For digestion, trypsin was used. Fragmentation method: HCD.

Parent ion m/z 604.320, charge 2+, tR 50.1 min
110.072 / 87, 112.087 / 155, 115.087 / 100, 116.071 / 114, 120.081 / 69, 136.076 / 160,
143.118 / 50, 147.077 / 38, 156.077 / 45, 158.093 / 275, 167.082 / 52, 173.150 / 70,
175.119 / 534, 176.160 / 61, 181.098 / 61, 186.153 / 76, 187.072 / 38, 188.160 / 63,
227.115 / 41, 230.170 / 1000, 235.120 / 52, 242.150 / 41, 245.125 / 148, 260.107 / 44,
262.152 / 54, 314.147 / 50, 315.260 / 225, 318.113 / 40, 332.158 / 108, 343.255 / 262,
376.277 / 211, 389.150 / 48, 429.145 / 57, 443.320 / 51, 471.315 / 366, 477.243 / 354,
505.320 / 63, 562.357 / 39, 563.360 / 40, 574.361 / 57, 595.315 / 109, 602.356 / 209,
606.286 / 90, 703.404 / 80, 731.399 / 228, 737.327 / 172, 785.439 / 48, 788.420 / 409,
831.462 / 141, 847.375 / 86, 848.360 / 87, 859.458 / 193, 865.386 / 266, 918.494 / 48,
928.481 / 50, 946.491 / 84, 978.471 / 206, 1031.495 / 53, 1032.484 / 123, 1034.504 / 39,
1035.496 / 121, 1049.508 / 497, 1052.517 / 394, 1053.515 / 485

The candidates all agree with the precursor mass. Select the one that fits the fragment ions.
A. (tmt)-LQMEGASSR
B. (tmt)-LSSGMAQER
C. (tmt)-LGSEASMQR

Option: A; peptide: (tmt)-LQMEGASSR.

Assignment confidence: 0.99
Annotated peaks: 230.17 is intact tag; 175.12 is y1; 788.42 is b5; 471.32 is b2; 477.24 is y5; 158.09 is y1-NH3; 865.39 is y8; 343.26 is b1; 731.40 is b4; 315.26 is a1; 602.36 is b3; 859.46 is b6; 737.33 is y7; 112.09 is imm(R-NH3); 245.13 is y2-NH3; 831.46 is a6; 595.32 is parent-H2O^2; 332.16 is y3-NH3; 606.29 is y6; 848.36 is y8-NH3; 847.38 is y8-H2O; 946.49 is b7; 703.40 is a4; 574.36 is a3; 262.15 is y2; 443.32 is a2; 928.48 is b7-H2O; 918.49 is a7; 389.15 is int(QME); 260.11 is int(QM); 318.11 is int(MEG); 187.07 is int(EG)